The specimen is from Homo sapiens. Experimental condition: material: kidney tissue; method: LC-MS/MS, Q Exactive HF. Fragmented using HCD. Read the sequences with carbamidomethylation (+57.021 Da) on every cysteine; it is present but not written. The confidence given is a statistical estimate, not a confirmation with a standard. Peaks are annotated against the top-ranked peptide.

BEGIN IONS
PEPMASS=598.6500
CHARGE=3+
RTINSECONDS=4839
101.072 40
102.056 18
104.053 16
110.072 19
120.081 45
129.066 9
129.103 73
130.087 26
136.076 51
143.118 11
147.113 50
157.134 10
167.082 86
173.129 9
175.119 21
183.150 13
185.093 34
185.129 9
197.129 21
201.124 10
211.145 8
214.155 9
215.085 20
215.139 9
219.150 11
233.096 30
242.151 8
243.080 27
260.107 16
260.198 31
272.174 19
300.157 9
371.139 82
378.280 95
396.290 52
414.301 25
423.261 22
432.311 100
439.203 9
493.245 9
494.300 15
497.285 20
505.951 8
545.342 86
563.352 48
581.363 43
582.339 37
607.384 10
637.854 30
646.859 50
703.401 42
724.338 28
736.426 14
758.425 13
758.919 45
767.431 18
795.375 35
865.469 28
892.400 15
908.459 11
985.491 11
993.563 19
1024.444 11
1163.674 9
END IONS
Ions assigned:
y1 +K	147.113
y2 +L	260.198
y3 +Y	423.261
y4 +A	494.300
y5 +L	607.384
y6 +E	736.426
y7 +E	865.469
y8 +K	993.563
y8^2	497.285
y10 +GL	1163.674
y10^2	582.339
y11^2 +E	646.859
y12^2 +I	703.401
y13^2 +Q	767.431
y1-H2O	129.103
y1-NH3	130.087
y11-H2O^2	637.854
y13-H2O^2	758.425
y13-NH3^2	758.919
b2-H2O	243.080
b3-H2O	371.139
a1	102.056
a2	233.096
IEG internal	300.157
imm(Q)	101.072
imm(M)	104.053
imm(Y)	136.076
Proposed sequence: EMQIEGLKEELAYLK, 0.99
Modifications: none; Elemental formula: C80H132N18O26S; Calculated monoisotopic mass: 1792.9281 Da; Explained intensity: 46%; Residues the ladder does not order: E1-M2, G6-L7